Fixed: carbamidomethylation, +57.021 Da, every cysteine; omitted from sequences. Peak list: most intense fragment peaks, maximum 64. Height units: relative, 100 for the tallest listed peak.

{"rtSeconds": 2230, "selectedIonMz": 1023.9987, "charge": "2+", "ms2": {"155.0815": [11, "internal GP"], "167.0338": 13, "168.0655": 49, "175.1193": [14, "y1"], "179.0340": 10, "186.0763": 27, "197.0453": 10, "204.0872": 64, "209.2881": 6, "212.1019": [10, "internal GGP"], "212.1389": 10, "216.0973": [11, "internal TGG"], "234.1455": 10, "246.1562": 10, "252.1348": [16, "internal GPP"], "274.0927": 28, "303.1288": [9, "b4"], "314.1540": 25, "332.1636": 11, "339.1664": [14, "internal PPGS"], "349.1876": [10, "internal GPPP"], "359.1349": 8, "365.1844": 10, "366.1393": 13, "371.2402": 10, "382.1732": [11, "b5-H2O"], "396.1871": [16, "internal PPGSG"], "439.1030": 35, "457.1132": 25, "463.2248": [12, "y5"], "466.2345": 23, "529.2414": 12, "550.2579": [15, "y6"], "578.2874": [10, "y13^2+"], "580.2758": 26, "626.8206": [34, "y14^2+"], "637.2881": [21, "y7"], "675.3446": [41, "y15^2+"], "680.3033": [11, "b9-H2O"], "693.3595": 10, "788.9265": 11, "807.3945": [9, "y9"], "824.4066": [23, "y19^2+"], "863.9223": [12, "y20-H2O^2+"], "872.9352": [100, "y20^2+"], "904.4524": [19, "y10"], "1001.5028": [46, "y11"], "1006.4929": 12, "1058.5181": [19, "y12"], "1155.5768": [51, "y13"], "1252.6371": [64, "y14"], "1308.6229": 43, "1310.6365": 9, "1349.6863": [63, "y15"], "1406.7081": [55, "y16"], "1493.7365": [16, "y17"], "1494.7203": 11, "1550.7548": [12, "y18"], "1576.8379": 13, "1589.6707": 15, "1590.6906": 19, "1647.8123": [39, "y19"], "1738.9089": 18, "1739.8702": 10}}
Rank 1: STGGPPGSGPPPGPPGLSSGSGSR 99%
Modified residues: none
Elemental formula: C85H135N27O32
Calculated mass: 2045.9766 Da
Precursor error: +3.0 ppm
Matched intensity: 57%
Bonds covered: 16 of 23
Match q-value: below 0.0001
Source protein: ArfGAP with GTPase domain, ankyrin repeat and PH domain 2 (AGAP2, A0ABI7ZEB3)
Residues: 358-381
Taxon: Felis catus
Neutral mass: 2045.983 Da

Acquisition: The sample comes from Felis catus. Proteolysis was carried out with trypsin. Instrument: Q Exactive HF; fragmentation: HCD.